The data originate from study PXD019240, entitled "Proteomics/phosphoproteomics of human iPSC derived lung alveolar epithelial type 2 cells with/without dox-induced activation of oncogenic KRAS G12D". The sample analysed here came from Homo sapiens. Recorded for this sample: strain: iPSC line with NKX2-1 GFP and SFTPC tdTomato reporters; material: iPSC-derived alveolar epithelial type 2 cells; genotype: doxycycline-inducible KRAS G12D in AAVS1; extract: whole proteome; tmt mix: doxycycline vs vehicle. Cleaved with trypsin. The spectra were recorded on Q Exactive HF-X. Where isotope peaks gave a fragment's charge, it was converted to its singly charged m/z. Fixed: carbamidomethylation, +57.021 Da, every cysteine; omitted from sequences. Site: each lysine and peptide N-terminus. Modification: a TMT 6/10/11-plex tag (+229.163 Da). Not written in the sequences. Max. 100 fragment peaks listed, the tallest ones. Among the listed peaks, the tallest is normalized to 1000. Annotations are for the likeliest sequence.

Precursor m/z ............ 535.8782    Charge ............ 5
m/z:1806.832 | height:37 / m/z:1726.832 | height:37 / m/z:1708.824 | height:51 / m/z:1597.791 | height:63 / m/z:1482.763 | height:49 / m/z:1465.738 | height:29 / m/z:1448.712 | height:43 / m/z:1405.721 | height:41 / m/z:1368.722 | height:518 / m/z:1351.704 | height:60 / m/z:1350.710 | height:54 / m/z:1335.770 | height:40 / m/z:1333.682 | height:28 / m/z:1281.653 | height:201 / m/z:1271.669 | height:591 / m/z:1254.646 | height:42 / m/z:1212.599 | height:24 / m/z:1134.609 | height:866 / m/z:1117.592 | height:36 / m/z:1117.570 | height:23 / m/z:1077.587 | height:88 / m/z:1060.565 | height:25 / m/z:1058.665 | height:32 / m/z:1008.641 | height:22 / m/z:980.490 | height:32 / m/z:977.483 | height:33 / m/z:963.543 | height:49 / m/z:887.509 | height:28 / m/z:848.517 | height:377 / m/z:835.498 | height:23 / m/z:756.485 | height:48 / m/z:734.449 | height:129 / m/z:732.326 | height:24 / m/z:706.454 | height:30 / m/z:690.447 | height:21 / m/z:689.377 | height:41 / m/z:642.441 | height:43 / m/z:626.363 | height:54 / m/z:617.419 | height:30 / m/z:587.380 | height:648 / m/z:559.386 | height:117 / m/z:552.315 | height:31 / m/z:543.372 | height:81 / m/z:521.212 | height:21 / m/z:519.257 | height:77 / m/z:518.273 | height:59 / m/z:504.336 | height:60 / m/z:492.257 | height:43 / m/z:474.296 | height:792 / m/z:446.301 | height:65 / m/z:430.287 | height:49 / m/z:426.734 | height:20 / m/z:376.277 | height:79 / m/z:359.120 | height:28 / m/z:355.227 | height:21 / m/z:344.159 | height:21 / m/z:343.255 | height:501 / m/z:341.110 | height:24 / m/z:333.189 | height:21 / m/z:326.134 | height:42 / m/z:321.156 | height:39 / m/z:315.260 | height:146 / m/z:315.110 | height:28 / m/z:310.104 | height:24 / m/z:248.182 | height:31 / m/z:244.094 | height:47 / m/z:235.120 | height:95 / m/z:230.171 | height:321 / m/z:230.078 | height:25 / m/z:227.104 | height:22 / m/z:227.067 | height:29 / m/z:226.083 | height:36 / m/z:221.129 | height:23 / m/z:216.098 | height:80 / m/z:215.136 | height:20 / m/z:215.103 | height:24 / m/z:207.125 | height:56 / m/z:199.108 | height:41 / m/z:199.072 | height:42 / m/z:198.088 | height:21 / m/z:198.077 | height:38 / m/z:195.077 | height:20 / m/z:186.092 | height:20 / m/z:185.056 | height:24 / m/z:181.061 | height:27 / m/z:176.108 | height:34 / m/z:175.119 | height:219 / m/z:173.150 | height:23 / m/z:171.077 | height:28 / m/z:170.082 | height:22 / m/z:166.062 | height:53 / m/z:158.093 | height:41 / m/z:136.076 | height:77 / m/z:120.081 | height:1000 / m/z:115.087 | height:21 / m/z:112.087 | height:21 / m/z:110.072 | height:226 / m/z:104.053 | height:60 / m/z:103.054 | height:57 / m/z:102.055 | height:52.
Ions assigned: [(175.119, "y1 +R"), (333.189, "y3 +AS"), (690.447, "y4 +K"), (848.517, "y6 +SA"), (963.543, "y7 +D"), (1077.587, "y8 +N"), (1134.609, "y9 +G"), (1271.669, "y10 +H"), (1368.722, "y11 +P"), (1482.763, "y12 +N"), (1597.791, "y13 +D"), (1726.832, "y14 +E"), (343.255, "b1 +I"), (474.296, "b2 +M"), (587.380, "b3 +L"), (734.449, "b4 +F"), (835.498, "b5 +T"), (158.093, "y1-NH3"), (1254.646, "y10-NH3"), (1350.710, "y11-H2O"), (1351.704, "y11-NH3"), (1465.738, "y12-NH3"), (1708.824, "y14-H2O"), (1060.565, "b7-H2O"), (315.260, "a1"), (446.301, "a2"), (559.386, "a3"), (706.454, "a4"), (198.088, "int. TN-H2O"), (207.125, "int. PH-CO"), (216.098, "int. TN"), (226.083, "int. NE-H2O"), (230.078, "int. DN"), (235.120, "int. PH"), (244.094, "int. NE"), (341.110, "int. NED-H2O"), (359.120, "int. NED"), (521.212, "int. PHGND"), (102.055, "immonium E"), (104.053, "immonium M"), (110.072, "immonium H"), (112.087, "immonium R-NH3"), (120.081, "immonium F"), (230.171, "tag ion")]
Peptide call: IMLFTNEDNPHGNDSAKASR
Confidence: 99%
Formula: C108[13C]8H185N31[15N]2O37S
Mass error: +0.3 ppm
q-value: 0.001
Order taken from the database: S15-A16, A18-S19